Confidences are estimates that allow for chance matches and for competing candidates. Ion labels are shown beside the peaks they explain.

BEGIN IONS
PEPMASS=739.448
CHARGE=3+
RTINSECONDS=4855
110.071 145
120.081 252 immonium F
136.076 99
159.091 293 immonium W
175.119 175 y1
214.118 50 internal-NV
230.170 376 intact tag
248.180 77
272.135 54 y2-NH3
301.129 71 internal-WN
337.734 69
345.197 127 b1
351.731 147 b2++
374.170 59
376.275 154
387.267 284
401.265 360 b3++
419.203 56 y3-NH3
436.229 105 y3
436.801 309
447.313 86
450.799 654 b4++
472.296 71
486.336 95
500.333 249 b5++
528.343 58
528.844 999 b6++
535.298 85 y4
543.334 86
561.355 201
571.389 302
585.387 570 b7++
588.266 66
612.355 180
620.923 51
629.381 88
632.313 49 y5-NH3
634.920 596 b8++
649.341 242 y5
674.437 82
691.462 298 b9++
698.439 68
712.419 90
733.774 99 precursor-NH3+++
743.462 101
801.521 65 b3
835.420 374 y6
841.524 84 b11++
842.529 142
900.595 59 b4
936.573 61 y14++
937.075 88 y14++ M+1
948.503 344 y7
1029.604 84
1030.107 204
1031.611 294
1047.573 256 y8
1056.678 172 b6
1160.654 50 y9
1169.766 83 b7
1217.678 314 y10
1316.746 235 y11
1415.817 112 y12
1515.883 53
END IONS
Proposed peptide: (tmt)-DK(tmt)VVVGIVLWNVFNR
P(correct): 99%
Modified residues: a TMT 6/10/11-plex tag on the N-terminus and a TMT 6/10/11-plex tag on K2 | Formula: C99[13C]8H172N24[15N]2O24 | Intensity explained: 70% | Residues whose order the peaks leave open: F13-N14

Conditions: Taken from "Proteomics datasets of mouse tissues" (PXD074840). Sample organism: Mus musculus. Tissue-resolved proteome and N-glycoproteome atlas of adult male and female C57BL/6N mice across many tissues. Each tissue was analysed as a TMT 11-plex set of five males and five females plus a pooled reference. The sample: strain: C57BL/6N; sex: male and female mixed in TMT set. Proteolysis was carried out with trypsin. Precursors were fragmented using HCD; instrument: Orbitrap Exploris 240.